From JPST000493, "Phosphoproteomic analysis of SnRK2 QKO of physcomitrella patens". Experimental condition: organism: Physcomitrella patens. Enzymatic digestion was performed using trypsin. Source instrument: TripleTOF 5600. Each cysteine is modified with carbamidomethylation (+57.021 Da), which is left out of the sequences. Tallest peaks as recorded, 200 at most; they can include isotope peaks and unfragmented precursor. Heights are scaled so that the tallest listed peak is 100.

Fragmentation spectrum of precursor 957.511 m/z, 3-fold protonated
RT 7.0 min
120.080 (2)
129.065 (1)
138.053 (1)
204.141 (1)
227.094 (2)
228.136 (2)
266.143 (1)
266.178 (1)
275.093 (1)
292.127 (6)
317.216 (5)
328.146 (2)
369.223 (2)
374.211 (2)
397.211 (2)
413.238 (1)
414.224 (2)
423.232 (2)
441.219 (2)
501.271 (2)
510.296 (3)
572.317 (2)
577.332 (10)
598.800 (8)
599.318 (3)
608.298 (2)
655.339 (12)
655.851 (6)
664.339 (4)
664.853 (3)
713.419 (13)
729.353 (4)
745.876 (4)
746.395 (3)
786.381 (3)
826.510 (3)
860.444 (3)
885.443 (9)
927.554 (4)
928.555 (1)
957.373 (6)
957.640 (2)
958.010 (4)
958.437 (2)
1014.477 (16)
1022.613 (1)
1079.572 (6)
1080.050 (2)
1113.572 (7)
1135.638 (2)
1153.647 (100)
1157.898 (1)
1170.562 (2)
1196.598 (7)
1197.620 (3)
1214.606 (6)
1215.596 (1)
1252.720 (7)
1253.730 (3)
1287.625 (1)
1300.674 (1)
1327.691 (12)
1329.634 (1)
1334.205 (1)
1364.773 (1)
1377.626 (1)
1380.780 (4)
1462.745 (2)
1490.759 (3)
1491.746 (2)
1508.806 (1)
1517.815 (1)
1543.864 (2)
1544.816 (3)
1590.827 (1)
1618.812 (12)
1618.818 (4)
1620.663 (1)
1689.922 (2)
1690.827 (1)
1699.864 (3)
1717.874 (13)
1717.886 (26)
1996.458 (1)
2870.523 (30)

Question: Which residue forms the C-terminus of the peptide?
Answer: Residue: lysine (K).

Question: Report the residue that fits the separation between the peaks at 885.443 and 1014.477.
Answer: Measured gap 129.034 versus residue mass 129.043: a match to glutamate (E).

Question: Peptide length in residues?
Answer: It contains 27 residues.

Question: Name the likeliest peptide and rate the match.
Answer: RGAESVEGVEVTLYQVPETLPAEVLGK
ID confidence: 0.99

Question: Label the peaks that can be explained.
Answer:
- 1153.647: y11
- 2870.523: parent
- 1014.477: b10
- 1717.874: b16
- 713.419: y7
- 655.339: b13-H2O^2
- 1618.812: b15
- 1327.691: b13
- 577.332: y11^2
- 885.443: b9
- 598.800: b12-H2O^2
- 1196.598: b12-H2O
- 1252.720: y12
- 1113.572: b11
- 1214.606: b12
- 1079.572: b20^2
- 317.216: y3
- 927.554: y9
- 1380.780: y13
- 729.353: b7
- 664.339: b13^2
- 745.876: b14^2
- 826.510: y8
- 1699.864: b16-H2O
- 1490.759: b14
- 1253.730: y12 isotope
- 786.381: b8
- 510.296: int(PAEVL)
- 228.136: int(QV)
- 397.211: int(PAEV)
- 1135.638: y11-H2O
- 1543.864: y14
- 413.238: int(AEVL)
- 1334.205: b25^2
- 129.065: int(GA)
- 1590.827: a15
- 928.555: y9 isotope

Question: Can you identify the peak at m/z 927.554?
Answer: The ion y9 accounts for m/z 927.554: the last 9 residues (TLPAEVLGK), charge 1+.

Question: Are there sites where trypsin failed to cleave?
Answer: Uncut after R1; total 1.

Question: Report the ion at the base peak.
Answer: Ion y11 is the peak at m/z 1153.647: the last 11 residues (PETLPAEVLGK), charge 1+.

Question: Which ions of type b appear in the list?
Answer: b7, b8, b9, b10, b11, b12, b13, b14, b15, b16, b20 and b25.